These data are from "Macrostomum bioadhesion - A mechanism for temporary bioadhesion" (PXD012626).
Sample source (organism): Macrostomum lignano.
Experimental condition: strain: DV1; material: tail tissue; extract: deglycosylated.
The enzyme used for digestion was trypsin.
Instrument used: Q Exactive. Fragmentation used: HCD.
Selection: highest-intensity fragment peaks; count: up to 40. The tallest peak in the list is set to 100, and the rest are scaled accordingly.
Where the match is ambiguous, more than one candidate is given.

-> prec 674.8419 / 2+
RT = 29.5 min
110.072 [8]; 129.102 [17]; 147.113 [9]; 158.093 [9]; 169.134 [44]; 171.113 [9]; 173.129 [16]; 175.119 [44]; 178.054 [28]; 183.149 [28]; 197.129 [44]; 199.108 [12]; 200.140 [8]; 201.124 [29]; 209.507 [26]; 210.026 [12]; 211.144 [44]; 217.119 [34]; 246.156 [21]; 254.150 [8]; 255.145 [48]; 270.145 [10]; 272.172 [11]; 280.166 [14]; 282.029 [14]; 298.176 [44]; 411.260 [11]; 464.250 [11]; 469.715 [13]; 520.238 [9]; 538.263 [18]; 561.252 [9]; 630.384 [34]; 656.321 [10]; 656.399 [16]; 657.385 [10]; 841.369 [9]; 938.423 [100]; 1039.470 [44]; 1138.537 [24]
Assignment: IPVTPTSDYEAR
Match confidence: firm
Mods: none; Elemental formula: C59H93N15O21; Mass error: +1.6 ppm; Share of listed intensity explained: 64%; Measured neutral mass: 1347.669 Da
Annotation: 175.119 is y1 +R | 246.156 is y2 +A | 538.263 is y4 +YE | 841.369 is y7 +TSD | 938.423 is y8 +P | 469.715 is y8++ | 1039.470 is y9 +T | 520.238 is y9++ | 1138.537 is y10 +V | 211.144 is b2 +IP | 411.260 is b4 +VT | 158.093 is y1-NH3 | 183.149 is a2 | 169.134 is internal PV-CO | 171.113 is internal TP-CO | 173.129 is internal VT-CO | 197.129 is internal PV | 199.108 is internal TP | 201.124 is internal VT | 280.166 is internal PVT-H2O | 298.176 is internal PVT